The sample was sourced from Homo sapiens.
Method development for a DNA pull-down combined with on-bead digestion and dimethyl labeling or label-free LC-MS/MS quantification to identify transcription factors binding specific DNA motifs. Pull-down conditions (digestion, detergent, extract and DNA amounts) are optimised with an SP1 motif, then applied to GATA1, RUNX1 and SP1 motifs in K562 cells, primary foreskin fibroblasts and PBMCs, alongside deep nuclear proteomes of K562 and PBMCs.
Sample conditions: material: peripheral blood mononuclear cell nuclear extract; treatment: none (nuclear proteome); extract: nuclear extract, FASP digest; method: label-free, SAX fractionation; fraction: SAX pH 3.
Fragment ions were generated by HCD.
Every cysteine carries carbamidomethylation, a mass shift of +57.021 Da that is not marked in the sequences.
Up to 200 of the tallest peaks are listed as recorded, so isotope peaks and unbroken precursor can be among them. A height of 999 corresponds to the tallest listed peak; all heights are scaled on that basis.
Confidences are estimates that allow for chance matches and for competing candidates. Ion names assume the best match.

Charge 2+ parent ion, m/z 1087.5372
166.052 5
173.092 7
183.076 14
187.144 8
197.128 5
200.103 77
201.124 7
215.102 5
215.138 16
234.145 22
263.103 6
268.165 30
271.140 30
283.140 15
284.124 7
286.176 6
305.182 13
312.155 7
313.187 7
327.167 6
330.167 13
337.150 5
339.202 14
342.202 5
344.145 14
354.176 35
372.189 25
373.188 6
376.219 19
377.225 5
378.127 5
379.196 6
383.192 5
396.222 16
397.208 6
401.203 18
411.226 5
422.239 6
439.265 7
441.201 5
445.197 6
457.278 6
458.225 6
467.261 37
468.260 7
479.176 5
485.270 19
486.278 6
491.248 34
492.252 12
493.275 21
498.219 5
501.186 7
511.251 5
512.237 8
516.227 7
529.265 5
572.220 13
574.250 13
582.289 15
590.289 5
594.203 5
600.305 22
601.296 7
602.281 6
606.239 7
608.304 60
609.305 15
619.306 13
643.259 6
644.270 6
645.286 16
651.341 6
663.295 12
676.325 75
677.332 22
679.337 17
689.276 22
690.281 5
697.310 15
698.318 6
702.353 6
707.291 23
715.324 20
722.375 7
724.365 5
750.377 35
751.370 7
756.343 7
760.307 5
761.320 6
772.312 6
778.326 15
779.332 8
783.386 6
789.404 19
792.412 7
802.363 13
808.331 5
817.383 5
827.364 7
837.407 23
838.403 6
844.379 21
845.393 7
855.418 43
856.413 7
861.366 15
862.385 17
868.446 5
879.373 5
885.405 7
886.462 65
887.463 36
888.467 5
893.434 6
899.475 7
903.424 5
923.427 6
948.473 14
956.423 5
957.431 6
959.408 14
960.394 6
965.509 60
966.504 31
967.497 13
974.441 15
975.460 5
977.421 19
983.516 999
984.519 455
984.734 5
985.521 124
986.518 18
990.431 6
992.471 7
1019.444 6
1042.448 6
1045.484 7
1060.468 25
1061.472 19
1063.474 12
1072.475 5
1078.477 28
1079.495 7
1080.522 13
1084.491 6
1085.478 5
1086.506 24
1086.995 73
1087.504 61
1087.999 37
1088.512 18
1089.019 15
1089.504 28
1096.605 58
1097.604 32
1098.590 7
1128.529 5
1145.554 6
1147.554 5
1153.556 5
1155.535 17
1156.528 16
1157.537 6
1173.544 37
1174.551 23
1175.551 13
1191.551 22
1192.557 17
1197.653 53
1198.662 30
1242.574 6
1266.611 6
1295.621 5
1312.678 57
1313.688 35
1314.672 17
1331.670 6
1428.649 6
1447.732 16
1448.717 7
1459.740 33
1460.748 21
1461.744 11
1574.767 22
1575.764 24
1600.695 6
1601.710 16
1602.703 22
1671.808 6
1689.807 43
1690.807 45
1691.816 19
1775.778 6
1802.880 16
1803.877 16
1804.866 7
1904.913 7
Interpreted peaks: 173.092 internal AT, 183.076 b2-NH3, 187.144 internal TL-CO, 197.128 internal TL-H2O, 200.103 b2, 215.138 internal TL, 234.145 y2, 263.103 internal DF, 268.165 internal PLG, 271.140 b3, 286.176 internal ATL, 305.182 y3, 312.155 internal TLD-H2O, 330.167 internal TLD, 344.145 internal LDD, 354.176 b4-H2O, 372.189 b4, 376.219 y4, 377.225 y4 iso1, 378.127 internal DDF, 396.222 internal PLGQ, 401.203 internal ATLD, 457.278 a5, 467.261 b5-H2O, 468.260 b5-H2O iso1, 479.176 internal DFDT, 485.270 b5, 486.278 b5 iso1, 491.248 y5, 492.252 y5 iso1, 493.275 internal PPLGQ, 511.251 internal PLGQD, 582.289 b6-H2O, 600.305 b6, 601.296 y6-H2O, 602.281 y6-NH3, 608.304 internal PPLGQD, 609.305 internal PPLGQD iso1, 619.306 y6, 676.325 y7, 677.332 y7 iso1, 697.310 b7-H2O, 698.318 b7-H2O iso1, 715.324 b7, 789.404 y8, 844.379 b8-H2O, 862.385 b8, 868.446 y9-H2O, 886.462 y9, 887.463 y9 iso1, 888.467 y9 iso2, 893.434 y17-NH3++, 959.408 b9-H2O, 960.394 b9-NH3, 965.509 y10-H2O, 966.504 y10-H2O iso1, 977.421 b9, 983.516 y10, 984.519 y10 iso1, 985.521 y10 iso2, 986.518 y10 iso3, 1060.468 b10-H2O, 1061.472 b10-H2O iso1, 1078.477 b10, 1096.605 y11, 1097.604 y11 iso1, 1173.544 b11-H2O, 1174.551 b11-H2O iso1, 1175.551 b11-H2O iso2, 1191.551 b11, 1192.557 b11 iso1, 1197.653 y12, 1198.662 y12 iso1, 1312.678 y13, 1313.688 y13 iso1, 1459.740 y14, 1460.748 y14 iso1, 1461.744 y14 iso2, 1574.767 y15, 1575.764 y15 iso1, 1689.807 y16, 1690.807 y16 iso1, 1691.816 y16 iso2, 1802.880 y17, 1803.877 y17 iso1, 1804.866 y17 iso2
Leading candidate: AQATLDDFDTLPPLGQDAASK - confident, 99%
Modified residues: none
Elemental formula: C94H148N24O35
Calculated monoisotopic mass: 2173.0539 Da
Precursor mass error: +2.7 ppm
Matched intensity: 74%
Protein's organism: Homo sapiens
Neutral mass: 2173.060 Da
Residues whose order the peaks leave open: A1-Q2, S20-K21